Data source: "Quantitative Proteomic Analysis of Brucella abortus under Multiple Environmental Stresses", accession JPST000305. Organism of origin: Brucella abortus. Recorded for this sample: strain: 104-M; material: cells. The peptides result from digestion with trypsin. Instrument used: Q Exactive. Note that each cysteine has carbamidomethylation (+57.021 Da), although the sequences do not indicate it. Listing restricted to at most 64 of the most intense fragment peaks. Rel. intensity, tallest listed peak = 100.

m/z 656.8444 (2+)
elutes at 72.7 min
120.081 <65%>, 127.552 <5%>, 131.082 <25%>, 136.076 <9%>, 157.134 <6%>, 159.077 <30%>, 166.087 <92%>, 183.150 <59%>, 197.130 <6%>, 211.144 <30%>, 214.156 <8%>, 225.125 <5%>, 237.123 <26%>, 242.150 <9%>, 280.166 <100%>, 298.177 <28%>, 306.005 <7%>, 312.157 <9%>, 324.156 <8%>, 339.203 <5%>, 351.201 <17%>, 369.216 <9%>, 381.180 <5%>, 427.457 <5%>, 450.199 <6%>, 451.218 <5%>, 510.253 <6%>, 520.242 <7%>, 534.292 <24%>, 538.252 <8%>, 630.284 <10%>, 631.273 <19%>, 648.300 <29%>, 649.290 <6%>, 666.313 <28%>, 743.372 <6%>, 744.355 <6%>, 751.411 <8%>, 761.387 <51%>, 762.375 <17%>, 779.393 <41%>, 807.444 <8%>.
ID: QLSSSYLPISAF
Confidence: 0.99
Modifications: none
Calculated mass: 1311.6711 Da
Intensity explained: 84%
Bonds covered: 6 of 11
Organism: Brucella abortus
Termini: one end was not made by the enzyme
Peak annotations: internal PIS-H2O (280.166); y1 (166.087); imm(F) (120.081); internal LP-CO (183.150); b7-H2O (761.387); b7 (779.393); internal LP (211.144); internal SA (159.077); b6-H2O (648.300); internal PIS (298.177); b6 (666.313); y2 (237.123); internal SA-CO (131.082); y5 (534.292); b7-NH3 (762.375); b2 (242.150); imm(Y) (136.076); b3-NH3 (312.157); internal PISA (369.216); a2 (214.156); y3 (324.156); b6-NH3 (649.290); b2-NH3 (225.125); internal SSYL (451.218)